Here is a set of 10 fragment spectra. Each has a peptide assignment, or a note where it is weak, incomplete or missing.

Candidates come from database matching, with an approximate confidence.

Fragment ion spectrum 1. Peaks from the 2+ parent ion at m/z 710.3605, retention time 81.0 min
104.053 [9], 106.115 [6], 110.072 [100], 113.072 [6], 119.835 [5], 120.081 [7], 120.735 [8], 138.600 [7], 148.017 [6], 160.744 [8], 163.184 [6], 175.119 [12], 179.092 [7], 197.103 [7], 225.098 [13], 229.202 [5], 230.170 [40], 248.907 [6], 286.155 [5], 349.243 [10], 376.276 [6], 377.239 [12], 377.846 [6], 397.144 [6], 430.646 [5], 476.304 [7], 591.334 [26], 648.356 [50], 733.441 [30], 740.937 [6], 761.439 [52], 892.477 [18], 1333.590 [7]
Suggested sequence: [TMT6plex]-FVDGLMIHSGD
Confidence: near certain
Explained intensity: 77%
Precursor neutral mass: 1418.706 Da
Peptide ends: one end was not made by the enzyme
Residues whose order the peaks leave open: I7-D11
Labelled peaks: 104.05: Imm-M; 110.07: Imm-H; 120.08: Imm-F; 197.10: internal HS-CO; 225.10: internal HS; 230.17: tag ion; 349.24: a1; 377.24: b1; 397.14: y4-H2O; 476.30: b2; 591.33: b3; 648.36: b4; 733.44: a5; 761.44: b5; 892.48: b6

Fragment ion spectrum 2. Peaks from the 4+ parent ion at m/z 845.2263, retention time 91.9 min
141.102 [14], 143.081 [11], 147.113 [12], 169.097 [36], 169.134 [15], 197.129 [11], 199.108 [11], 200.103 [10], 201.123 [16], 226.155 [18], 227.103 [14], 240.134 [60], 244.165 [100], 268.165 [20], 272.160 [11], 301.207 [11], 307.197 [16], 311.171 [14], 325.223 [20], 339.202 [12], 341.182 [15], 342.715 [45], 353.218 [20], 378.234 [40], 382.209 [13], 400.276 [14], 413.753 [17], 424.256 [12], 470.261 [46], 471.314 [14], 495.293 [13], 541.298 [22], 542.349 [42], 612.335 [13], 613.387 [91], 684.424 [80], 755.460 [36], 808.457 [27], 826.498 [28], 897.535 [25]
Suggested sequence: [TMT6plex]-AVVNAAIPAYHLRDLIK[TMT6plex]SM[Oxidation]LHDDPSR as its M+1 isotope
Confidence: toss-up
Precursor neutral mass: 3376.876 Da (M+1 peak)
Labelled peaks: 301.21: b1; 353.22: internal AAIP; 400.28: b2; 613.39: b4; 684.42: b5; 755.46: b6

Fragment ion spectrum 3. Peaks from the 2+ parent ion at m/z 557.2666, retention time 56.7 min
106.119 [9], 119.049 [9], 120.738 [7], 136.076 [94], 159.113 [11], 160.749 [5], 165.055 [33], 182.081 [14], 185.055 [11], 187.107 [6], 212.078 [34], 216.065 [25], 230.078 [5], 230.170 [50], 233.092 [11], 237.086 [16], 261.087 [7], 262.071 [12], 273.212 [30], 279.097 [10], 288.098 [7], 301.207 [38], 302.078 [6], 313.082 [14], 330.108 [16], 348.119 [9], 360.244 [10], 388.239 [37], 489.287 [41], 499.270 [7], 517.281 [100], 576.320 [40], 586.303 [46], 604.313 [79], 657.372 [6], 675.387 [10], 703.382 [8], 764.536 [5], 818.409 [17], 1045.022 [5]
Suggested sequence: [TMT6plex]-ASESVDNY
Confidence: near certain
Explained intensity: 72%
Precursor neutral mass: 1112.519 Da
Peptide ends: one end was not made by the enzyme
Residues whose order the peaks leave open: none
Labelled peaks: 136.08: Imm-Y; 159.11: internal SV-CO; 182.08: y1; 187.11: internal SV; 230.08: internal DN; 230.17: tag ion; 273.21: a1; 279.10: y2-NH3; 301.21: b1; 360.24: a2; 388.24: b2; 489.29: a3; 499.27: b3-H2O; 517.28: b3; 576.32: a4; 586.30: b4-H2O; 604.31: b4; 675.39: a5; 703.38: b5; 818.41: b6

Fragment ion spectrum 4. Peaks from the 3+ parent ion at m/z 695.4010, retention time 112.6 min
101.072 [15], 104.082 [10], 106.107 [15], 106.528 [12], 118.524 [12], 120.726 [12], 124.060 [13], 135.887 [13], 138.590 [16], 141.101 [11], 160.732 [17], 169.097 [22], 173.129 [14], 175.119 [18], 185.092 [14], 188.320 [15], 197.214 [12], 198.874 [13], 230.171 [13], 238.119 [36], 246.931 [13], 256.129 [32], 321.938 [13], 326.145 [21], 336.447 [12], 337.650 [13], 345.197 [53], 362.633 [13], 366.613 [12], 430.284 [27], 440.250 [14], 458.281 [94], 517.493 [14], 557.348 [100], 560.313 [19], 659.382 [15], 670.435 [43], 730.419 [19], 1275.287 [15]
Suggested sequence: [TMT6plex]-DIVLTQSPASLAVSLGQR
Confidence: very likely
Explained intensity: 64%
Precursor neutral mass: 2083.181 Da
Residues whose order the peaks leave open: T5-L11, S14-Q17
Labelled peaks: 101.07: Imm-Q; 141.10: internal PA-CO; 169.10: internal PA; 175.12: y1; 185.09: internal SP; 230.17: tag ion; 238.12: internal SPA-H2O; 256.13: internal SPA; 345.20: b1; 430.28: a2; 440.25: internal PASLA; 458.28: b2; 557.35: b3; 560.31: y5; 659.38: y6; 670.44: b4; 730.42: y7

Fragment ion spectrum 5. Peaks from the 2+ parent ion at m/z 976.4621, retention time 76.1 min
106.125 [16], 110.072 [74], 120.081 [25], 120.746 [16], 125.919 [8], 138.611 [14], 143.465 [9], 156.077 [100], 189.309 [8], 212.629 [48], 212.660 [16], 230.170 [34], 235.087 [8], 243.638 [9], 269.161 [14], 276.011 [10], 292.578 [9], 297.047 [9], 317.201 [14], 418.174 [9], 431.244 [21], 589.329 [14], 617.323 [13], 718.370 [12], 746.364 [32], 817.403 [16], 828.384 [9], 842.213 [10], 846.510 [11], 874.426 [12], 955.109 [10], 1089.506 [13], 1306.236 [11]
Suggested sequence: [TMT6plex]-SNWEAGNTFTC[Carbamidomethyl]SVLH
Confidence: near certain
Explained intensity: 62%
Precursor neutral mass: 1950.910 Da
Peptide ends: one end was not made by the enzyme
Residues whose order the peaks leave open: N7-T8, F9-V13
Labelled peaks: 110.07: Imm-H; 120.08: Imm-F; 156.08: y1; 230.17: tag ion; 269.16: y2; 317.20: b1; 431.24: b2; 589.33: a3; 617.32: b3; 718.37: a4; 746.36: b4; 817.40: b5; 874.43: b6; 1089.51: b8

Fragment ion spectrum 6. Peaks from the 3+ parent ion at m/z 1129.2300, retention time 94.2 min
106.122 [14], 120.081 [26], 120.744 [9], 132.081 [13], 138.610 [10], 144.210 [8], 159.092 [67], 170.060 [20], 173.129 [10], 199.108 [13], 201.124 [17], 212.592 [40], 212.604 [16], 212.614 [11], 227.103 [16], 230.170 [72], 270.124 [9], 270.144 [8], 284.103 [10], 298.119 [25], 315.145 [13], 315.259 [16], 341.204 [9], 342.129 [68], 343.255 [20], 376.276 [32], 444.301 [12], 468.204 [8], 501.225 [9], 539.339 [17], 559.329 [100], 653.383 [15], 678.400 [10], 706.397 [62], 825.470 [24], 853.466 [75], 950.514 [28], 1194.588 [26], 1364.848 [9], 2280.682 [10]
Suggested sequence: [TMT6plex]-ITDFFPEDITVEWQWNGQPAENYK[TMT6plex]
Confidence: very likely
Explained intensity: 76%
Precursor neutral mass: 3384.668 Da
Peptide ends: one end was not made by the enzyme
Residues whose order the peaks leave open: E7-D8, I9-E21
Labelled peaks: 120.08: Imm-F; 159.09: Imm-W; 173.13: internal TV-CO; 199.11: internal PE-CO; 201.12: internal TV; 227.10: internal PE; 230.17: tag ion; 315.15: internal WQ; 315.26: a1; 342.13: internal PED; 343.26: b1; 376.28: y1; 444.30: b2; 501.23: internal WQW; 539.34: y2; 559.33: b3; 653.38: y3; 678.40: a4; 706.40: b4; 825.47: a5; 853.47: b5; 950.51: b6; 1194.59: b8

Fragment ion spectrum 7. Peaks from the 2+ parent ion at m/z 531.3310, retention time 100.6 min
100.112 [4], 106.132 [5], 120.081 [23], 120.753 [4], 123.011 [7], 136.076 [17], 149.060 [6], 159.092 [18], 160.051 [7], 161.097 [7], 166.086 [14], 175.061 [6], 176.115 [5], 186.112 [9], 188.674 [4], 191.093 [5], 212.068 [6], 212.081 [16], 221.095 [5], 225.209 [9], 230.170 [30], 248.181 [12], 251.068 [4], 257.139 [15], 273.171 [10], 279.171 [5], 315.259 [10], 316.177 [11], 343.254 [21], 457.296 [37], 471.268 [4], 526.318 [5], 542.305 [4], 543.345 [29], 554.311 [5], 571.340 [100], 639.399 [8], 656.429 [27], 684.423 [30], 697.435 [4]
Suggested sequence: [TMT6plex]-LNNLVLF
Confidence: near certain
Explained intensity: 60%
Precursor neutral mass: 1060.647 Da
Peptide ends: one end was not made by the enzyme
Residues whose order the peaks leave open: none
Labelled peaks: 120.08: Imm-F; 166.09: y1; 230.17: tag ion; 279.17: y2; 315.26: a1; 343.25: b1; 457.30: b2; 543.35: a3; 554.31: b3-NH3; 571.34: b3; 656.43: a4; 684.42: b4

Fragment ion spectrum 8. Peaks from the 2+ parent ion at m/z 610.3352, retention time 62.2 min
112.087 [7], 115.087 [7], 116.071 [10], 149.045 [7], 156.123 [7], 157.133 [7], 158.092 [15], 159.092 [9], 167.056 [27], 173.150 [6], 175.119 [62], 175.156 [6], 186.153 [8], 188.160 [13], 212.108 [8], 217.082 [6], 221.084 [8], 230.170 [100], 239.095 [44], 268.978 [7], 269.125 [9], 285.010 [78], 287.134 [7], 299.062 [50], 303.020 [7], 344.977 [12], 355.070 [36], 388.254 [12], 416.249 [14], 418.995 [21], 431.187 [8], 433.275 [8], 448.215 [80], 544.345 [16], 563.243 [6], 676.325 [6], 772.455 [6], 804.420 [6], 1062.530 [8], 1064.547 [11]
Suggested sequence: WK[TMT6plex]IDGSER
Confidence: near certain
Explained intensity: 42%
Precursor neutral mass: 1218.656 Da
Residues whose order the peaks leave open: W1-K2, G5-E7
Labelled peaks: 112.09: Imm-R-NH3; 158.09: y1-NH3; 159.09: Imm-W; 175.12: y1; 230.17: tag ion; 287.13: y2-NH3; 431.19: y4-NH3; 448.22: y4; 544.35: b2; 563.24: y5; 676.33: y6; 772.46: b4

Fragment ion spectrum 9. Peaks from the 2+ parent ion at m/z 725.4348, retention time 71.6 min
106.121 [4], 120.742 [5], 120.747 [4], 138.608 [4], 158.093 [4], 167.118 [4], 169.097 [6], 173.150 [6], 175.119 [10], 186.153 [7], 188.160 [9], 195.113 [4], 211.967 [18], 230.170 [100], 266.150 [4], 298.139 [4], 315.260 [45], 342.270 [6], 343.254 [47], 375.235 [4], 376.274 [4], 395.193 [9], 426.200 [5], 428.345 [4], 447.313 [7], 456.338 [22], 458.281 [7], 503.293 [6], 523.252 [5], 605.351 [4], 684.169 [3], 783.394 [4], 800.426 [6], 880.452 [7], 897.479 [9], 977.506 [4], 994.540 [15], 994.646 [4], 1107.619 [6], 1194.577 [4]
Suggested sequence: [TMT6plex]-ILPPPAEQLSR
Confidence: near certain
Explained intensity: 78%
Precursor neutral mass: 1448.855 Da
Peptide ends: one end was not made by the enzyme
Residues whose order the peaks leave open: P5-E7, L9-S10
Labelled peaks: 158.09: y1-NH3; 167.12: internal PP-CO; 169.10: internal PA; 175.12: y1; 195.11: internal PP; 230.17: tag ion; 266.15: internal PPA; 298.14: internal PAE; 315.26: a1; 343.25: b1; 375.24: y3; 395.19: internal PPAE; 426.20: internal PAEQ; 428.35: a2; 456.34: b2; 503.29: y4; 523.25: internal PPAEQ; 783.39: y7-NH3; 800.43: y7; 880.45: y8-NH3; 897.48: y8; 977.51: y9-NH3; 994.54: y9; 1107.62: y10

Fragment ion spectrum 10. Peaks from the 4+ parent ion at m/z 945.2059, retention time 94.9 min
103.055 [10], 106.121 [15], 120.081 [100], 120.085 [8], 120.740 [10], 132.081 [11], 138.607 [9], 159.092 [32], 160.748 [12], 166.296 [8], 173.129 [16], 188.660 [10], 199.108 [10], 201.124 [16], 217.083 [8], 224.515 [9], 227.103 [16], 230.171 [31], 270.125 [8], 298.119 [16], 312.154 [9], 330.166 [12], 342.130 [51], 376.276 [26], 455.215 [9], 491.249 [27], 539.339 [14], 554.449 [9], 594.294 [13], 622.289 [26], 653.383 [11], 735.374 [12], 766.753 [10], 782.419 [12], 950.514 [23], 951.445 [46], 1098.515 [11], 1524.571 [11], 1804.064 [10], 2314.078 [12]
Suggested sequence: [TMT6plex]-TC[Carbamidomethyl]MITDFFPEDITVEWQWNGQPAENYK[TMT6plex]
Confidence: very likely
Explained intensity: 75%
Precursor neutral mass: 3776.794 Da
Peptide ends: one end was not made by the enzyme
Residues whose order the peaks leave open: T1-C2, T5-D6, F8-Q21, P22-A23
Labelled peaks: 120.08: Imm-F; 159.09: Imm-W; 173.13: internal TV-CO; 199.11: internal PE-CO; 201.12: internal TV; 217.08: internal TD; 227.10: internal PE; 230.17: tag ion; 312.15: internal ITD-H2O; 330.17: internal ITD; 342.13: internal PED; 376.28: y1; 455.22: internal PEDI; 491.25: b2; 539.34: y2; 594.29: a3; 622.29: b3; 653.38: y3; 735.37: b4; 782.42: y4; 950.51: y6; 951.45: b6; 1098.52: b7

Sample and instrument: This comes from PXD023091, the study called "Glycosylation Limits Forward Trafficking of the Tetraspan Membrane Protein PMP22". The sample was taken from Homo sapiens. The study asks how N-glycosylation and ER quality control factors limit plasma membrane trafficking of PMP22 and its Charcot-Marie-Tooth disease variants. Myc-tagged wild type, glycosylation-deficient N41Q and unstable L16P PMP22 were expressed in HEK293 cells and co-immunoprecipitated with anti-myc beads; interacting proteins were quantified by TMT 6-plex against mock (untagged) controls. Recorded for this sample: strain: HEK293; material: cell lysate; treatment: anti-myc co-immunoprecipitation (PMP22 bait); extract: anti-myc immunoprecipitate; method: TMT 6-plex, MudPIT LC-MS/MS. The enzyme used for digestion was trypsin. Tandem mass spectra were obtained by HCD.